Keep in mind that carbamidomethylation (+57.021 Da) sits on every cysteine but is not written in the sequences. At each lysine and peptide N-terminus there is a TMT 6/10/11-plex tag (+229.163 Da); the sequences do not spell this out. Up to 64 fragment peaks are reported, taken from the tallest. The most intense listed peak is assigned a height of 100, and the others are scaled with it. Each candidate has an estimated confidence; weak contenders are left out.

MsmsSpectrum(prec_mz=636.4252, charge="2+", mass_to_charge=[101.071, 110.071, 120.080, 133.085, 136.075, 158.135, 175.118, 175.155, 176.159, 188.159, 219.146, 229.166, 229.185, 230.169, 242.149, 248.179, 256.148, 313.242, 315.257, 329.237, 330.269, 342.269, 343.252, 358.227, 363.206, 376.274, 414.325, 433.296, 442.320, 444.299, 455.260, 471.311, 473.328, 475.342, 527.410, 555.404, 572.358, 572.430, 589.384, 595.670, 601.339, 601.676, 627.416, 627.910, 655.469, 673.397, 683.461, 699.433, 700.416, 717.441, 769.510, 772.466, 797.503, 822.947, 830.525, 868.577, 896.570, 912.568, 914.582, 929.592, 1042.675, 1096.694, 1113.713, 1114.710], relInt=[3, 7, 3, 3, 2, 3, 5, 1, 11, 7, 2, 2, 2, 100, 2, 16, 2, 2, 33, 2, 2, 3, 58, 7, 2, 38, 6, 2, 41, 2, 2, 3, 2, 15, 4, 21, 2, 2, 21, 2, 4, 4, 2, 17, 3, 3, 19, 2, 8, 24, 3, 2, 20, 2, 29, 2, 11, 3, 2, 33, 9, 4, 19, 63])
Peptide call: IVLQNVK (confident, 99%)
Mods: only the fixed ones; Calculated mass: 1270.8379 Da; Precursor error: -1.6 ppm; Share of listed intensity explained: 72%; Cleavages seen: 6 of 6; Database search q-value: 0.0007; From protein: Ferritin (NEMVEDRAFT_v1g191126, A7SLM6); Residues: 76-82; Order not shown by the fragments: none
Annotated peaks:
m/z 101.071: Imm-Q
m/z 230.169: intact tag
m/z 242.149: internal LQ
m/z 315.257: a1+
m/z 343.252: b1+
m/z 376.274: y1+
m/z 414.325: a2+
m/z 442.320: b2+
m/z 455.260: internal VLQN
m/z 475.342: y2+
m/z 527.410: a3+
m/z 555.404: b3+
m/z 572.358: y3-NH3+
m/z 589.384: y3+
m/z 627.416: precursor-H2O++
m/z 627.910: precursor-NH3++
m/z 655.469: a4+
m/z 683.461: b4+
m/z 699.433: y4-H2O+
m/z 700.416: y4-NH3+
m/z 717.441: y4+
m/z 769.510: a5+
m/z 797.503: b5+
m/z 830.525: y5+
m/z 868.577: a6+
m/z 896.570: b6+
m/z 912.568: y6-NH3+
m/z 929.592: y6+

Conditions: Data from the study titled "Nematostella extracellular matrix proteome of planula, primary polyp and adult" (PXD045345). Derived from Nematostella vectensis. Conditions of this sample: material: decellularized mesoglea (extracellular matrix). Protease for the digest: trypsin. The spectra were recorded on Q Exactive.